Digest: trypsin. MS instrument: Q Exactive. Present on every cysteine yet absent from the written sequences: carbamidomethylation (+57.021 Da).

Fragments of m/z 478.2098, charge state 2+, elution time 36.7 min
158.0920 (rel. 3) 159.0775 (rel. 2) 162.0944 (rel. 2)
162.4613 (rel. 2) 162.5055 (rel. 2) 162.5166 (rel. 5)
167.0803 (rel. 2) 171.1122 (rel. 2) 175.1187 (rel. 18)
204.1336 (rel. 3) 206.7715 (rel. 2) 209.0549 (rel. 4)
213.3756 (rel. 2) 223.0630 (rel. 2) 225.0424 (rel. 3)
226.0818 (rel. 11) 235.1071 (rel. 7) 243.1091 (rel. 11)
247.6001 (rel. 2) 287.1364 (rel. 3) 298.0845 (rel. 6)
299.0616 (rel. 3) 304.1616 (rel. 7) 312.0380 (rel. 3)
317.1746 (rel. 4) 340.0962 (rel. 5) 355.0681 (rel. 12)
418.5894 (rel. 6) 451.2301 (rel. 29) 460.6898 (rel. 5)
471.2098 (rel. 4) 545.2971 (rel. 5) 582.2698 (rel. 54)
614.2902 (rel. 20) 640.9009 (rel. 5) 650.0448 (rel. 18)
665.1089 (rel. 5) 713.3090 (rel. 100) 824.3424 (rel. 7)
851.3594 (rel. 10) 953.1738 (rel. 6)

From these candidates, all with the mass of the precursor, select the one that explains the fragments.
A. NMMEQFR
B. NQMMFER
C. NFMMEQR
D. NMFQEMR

B - NQMMFER. A count of matched b and y ions gives 1 for A, 6 for B, 1 for C and 1 for D.

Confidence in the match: 0.99
Fragment matches:
y1-NH3	158.0920
y1	175.1187
b2-NH3	226.0818
b2	243.1091
y2-NH3	287.1364
y2	304.1616
y3	451.2301
y4	582.2698
y5	713.3090
y6-NH3	824.3424